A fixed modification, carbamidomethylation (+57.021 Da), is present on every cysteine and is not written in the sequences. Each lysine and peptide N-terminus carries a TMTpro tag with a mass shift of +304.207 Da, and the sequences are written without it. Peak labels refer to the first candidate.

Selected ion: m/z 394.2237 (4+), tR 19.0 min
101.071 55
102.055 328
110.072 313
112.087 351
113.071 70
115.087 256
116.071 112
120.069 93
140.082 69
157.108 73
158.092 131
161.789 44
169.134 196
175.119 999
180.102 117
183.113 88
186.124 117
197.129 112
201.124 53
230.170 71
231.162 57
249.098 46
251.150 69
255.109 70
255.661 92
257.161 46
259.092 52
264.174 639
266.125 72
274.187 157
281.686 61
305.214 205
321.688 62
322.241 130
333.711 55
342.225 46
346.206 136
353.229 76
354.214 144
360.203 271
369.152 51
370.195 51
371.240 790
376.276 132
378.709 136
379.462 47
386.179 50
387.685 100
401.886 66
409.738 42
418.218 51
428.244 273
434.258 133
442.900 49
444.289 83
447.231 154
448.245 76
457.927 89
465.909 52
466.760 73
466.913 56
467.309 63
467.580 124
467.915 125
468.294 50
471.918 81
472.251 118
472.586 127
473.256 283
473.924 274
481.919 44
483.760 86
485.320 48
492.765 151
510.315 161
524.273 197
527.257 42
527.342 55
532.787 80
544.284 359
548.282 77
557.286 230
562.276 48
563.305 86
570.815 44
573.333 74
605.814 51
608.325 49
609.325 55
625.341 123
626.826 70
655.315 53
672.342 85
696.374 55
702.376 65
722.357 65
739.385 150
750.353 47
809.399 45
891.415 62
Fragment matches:
- 175.119: y1
- 274.187: y2
- 371.240: y3
- 186.124: y3^2+
- 527.342: y4
- 264.174: y4^2+
- 321.688: y5^2+
- 378.709: y6^2+
- 428.244: y7^2+
- 492.765: y8^2+
- 557.286: y9^2+
- 231.162: b1^2+
- 360.203: b3^2+
- 409.738: b4^2+
- 466.760: b5^2+
- 524.273: b6^2+
- 401.886: b7^3+
- 157.108: y1-H2O
- 158.092: y1-NH3
- 257.161: y2-NH3
- 353.229: y3-H2O
- 354.214: y3-NH3
- 510.315: y4-NH3
- 255.661: y4-NH3^2+
- 625.341: y5-NH3
- 739.385: y6-NH3
- 370.195: y6-NH3^2+
- 483.760: y8-H2O^2+
- 548.282: y9-H2O^2+
- 573.333: b2-NH3
- 702.376: b3-NH3
- 169.134: int(PV-CO)
- 197.129: int(PV)
- 259.092: int(EE)
- 386.179: int(NDR)
- 102.055: E immonium
- 112.087: R-NH3 immonium
- 305.214: intact tag
Sequences that fit: {"REEVNDRPVR": 0.99}
Modified residues: only the fixed ones | Elemental formula: C59[13C]7H113N21[15N]2O21 | Calculated monoisotopic mass: 1572.8657 Da | Error: +0.0 ppm | Intensity explained: 55% | Cleavages seen: 9 of 9 | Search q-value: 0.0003 | From protein: Protein PRRC2C (PRRC2C, Q9Y520) | Protein positions: 1002-1011 | Protein's organism: Homo sapiens | Measured neutral mass: 1572.866 Da

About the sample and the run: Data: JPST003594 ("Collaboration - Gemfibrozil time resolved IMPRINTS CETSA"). The sample was prepared from Homo sapiens. The sample: strain: PC3; fraction: 18. Proteins were cut into peptides with trypsin. Which instrument and fragmentation? Q Exactive and HCD.